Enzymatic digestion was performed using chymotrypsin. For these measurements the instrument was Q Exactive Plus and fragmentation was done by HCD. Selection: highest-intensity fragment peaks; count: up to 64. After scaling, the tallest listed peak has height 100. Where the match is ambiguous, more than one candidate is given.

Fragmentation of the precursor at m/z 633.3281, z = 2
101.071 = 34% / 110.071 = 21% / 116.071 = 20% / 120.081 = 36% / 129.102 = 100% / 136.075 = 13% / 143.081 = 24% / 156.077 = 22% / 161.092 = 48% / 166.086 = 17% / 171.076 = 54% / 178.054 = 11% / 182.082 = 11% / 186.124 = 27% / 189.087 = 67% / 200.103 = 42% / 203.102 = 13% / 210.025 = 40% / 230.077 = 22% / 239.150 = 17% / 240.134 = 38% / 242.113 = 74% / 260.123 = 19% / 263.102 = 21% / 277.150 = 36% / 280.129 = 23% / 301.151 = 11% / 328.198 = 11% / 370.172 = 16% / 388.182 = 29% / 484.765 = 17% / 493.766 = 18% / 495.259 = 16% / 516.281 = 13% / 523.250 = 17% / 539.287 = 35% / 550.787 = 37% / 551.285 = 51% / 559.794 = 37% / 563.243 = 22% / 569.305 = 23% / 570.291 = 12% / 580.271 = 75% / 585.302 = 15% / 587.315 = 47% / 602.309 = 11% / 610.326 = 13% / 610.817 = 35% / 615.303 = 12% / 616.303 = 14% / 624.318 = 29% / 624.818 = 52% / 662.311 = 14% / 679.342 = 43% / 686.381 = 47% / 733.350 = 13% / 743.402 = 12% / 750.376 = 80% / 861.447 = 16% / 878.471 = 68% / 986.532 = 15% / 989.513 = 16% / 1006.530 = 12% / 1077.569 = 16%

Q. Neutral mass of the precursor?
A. 1264.642 Da = 2 × (m/z − 1.00728).

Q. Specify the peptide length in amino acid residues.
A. Number of residues: 12.

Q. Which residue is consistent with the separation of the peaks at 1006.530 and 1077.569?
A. A difference of 71.039 is observed; it matches alanine (A), residue mass 71.037.

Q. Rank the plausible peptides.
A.
#1 STAQKAVGKDNF (0.99)

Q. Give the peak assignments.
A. 750.38 -> y7, 580.27 -> y5, 242.11 -> b3-H2O, 878.47 -> y8, 189.09 -> b2, 171.08 -> b2-H2O, 624.82 -> p-NH3 2+, 551.29 -> b11 2+ isotope, 161.09 -> a2, 686.38 -> b7, 587.32 -> b6, 679.34 -> y6, 200.10 -> AQ internal, 550.79 -> b11 2+, 120.08 -> immonium F, 539.29 -> y10 2+, 101.07 -> immonium Q, 388.18 -> b4, 624.32 -> p-H2O 2+, 186.12 -> GK internal, 280.13 -> y2, 569.31 -> b6-H2O, 230.08 -> DN internal, 563.24 -> y5-NH3, 263.10 -> y2-NH3, 260.12 -> b3, 493.77 -> b10 2+, 484.77 -> b10-H2O 2+, 166.09 -> y1, 523.25 -> y4, 370.17 -> b4-H2O, 861.45 -> y8-NH3, 1077.57 -> y10, 495.26 -> y9-NH3 2+, 986.53 -> b10, 662.31 -> y6-NH3, 516.28 -> b5, 733.35 -> y7-NH3, 743.40 -> b8, 570.29 -> b6-NH3, 1006.53 -> y9, 328.20 -> AQK internal, 301.15 -> TAQ internal

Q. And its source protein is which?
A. Dihydropyrimidinase-related protein 1 (CRMP1, Q14194), residues 337 to 348.

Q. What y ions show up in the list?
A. y1, y2, y4, y5, y6, y7, y8, y9 and y10.

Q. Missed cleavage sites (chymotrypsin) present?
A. None were missed.

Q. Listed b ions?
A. b2, b3, b4, b5, b6, b7, b8, b10 and b11.